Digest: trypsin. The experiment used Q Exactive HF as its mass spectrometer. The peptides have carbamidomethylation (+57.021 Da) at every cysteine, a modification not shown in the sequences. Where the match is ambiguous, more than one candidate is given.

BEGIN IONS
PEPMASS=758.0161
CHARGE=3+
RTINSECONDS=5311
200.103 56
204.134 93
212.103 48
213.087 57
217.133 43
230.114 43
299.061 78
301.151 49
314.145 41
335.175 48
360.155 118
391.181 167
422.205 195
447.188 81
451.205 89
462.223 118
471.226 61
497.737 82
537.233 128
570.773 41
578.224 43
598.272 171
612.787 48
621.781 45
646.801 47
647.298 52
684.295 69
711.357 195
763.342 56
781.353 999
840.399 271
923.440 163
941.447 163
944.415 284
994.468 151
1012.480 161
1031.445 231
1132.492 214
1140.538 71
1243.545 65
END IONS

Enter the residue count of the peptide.
Residue count: 20.

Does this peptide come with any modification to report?
No, there is none to report.

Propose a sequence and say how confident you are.
NAQHFIETAQTSYPFDSMGK
Chance of being right: 99%
Alternatives: n/a

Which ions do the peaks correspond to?
781.353: y7
944.415: y8
840.399: b7
1031.445: y9
1132.492: y10
422.205: y4
711.357: b6
598.272: b5
391.181: y7(2+)
923.440: b8-H2O
941.447: b8
1012.480: b9
994.468: b9-H2O
537.233: y5
462.223: b8-H2O(2+)
360.155: int. PFD
204.134: y2
451.205: b4
497.737: b9-H2O(2+)
447.188: int. PFDS
1140.538: b10
684.295: y6
471.226: b8(2+)
200.103: int. AQ
763.342: y7-H2O
301.151: int. TAQ
612.787: b11-NH3(2+)
212.103: int. QT-H2O
335.175: y3
621.781: y11-H2O(2+)
230.114: int. QT
578.224: int. PFDSM
570.773: b10(2+)
314.145: b3